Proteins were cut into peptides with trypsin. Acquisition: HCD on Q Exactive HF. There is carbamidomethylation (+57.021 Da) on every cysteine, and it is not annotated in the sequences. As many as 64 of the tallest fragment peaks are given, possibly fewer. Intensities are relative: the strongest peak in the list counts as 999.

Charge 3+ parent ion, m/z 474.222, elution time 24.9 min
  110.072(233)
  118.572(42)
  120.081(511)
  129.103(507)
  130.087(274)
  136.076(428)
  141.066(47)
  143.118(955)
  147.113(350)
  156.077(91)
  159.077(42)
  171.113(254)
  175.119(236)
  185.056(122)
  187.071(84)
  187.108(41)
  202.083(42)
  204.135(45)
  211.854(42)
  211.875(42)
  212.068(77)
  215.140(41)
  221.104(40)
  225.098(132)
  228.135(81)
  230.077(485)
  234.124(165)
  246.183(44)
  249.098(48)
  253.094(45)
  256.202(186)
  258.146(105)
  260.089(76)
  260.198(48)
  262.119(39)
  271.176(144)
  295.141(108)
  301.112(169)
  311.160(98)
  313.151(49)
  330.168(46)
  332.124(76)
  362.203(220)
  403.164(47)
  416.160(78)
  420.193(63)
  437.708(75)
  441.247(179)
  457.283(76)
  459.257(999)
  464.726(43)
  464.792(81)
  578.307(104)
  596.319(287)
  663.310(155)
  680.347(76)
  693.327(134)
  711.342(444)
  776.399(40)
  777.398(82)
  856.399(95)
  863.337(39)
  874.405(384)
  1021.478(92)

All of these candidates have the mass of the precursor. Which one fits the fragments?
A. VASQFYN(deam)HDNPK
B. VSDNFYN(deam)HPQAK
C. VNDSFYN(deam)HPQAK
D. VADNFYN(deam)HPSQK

The answer is D, VADNFYN(deam)HPSQK.

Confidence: 99%
Annotation:
y(1) +K	147.113
y(3) +SQ	362.203
y(4) +P	459.257
y(5) +H	596.319
y(6) +N(deam)	711.342
y(7) +Y	874.405
y(7)²⁺	437.708
y(8) +F	1021.478
b(2) +VA	171.113
y(1)-H2O	129.103
y(1)-NH3	130.087
y(4)-H2O	441.247
y(5)-H2O	578.307
y(6)-H2O	693.327
y(7)-H2O	856.399
a(2)	143.118
a(3)	258.146
internal-AD-CO	159.077
internal-AD	187.071
internal-DN-CO	202.083
internal-N(deam)H-CO	225.098
internal-DN	230.077
internal-NF-CO	234.124
internal-N(deam)H	253.094
internal-NF	262.119
internal-PSQ-H2O	295.141
internal-ADN	301.112
internal-PSQ	313.151
H immonium	110.072
F immonium	120.081
Y immonium	136.076